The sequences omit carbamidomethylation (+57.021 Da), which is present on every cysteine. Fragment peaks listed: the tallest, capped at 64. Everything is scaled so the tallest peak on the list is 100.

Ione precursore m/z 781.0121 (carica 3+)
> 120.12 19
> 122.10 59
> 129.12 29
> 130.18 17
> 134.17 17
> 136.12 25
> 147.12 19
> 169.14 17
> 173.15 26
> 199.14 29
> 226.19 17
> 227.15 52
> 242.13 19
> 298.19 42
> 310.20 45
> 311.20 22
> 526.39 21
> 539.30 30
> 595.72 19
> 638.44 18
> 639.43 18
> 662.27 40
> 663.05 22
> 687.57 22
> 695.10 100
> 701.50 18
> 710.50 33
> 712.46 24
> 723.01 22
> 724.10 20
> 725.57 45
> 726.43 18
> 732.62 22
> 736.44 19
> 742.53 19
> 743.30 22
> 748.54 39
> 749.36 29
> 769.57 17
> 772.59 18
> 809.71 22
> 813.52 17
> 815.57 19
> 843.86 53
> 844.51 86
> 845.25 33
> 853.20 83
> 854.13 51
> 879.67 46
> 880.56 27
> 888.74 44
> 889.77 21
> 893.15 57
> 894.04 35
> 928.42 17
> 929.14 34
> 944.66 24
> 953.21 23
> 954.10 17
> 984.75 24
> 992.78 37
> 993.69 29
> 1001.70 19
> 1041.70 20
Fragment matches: y1 (147.12); y2 (310.20); y4 (526.39); y6 (710.50); y12++ (725.57); y15++ (853.20); y16++ (888.74); y17++ (953.21); y18++ (1001.70); b2 (173.15); y1-H2O (129.12); b3-H3PO4 (242.13); b6-H3PO4 (539.30); precursor-H3PO4+++ (748.54); immonium Y (136.12)
Best hit: DGS[Phospho]PEAPASPEREEVALSEYK - 0.65; or DGSPEAPAS[Phospho]PEREEVALSEYK - 0.35
The peaks do not settle the modification site.
Organism: Homo sapiens

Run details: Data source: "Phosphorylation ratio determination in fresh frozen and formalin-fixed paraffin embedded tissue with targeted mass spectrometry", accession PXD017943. The sample material stems from Homo sapiens. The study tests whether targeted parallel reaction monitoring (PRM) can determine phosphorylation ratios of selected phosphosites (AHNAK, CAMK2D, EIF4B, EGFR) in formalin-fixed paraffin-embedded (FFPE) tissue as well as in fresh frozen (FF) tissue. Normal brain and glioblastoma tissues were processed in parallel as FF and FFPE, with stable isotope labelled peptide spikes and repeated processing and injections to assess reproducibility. Sample conditions: material: formalin-fixed paraffin-embedded brain tissue; clinical group: normal brain. The instrument in this experiment was Orbitrap Fusion Lumos. Low-resolution MS/MS; allow 0.5 m/z on fragment masses.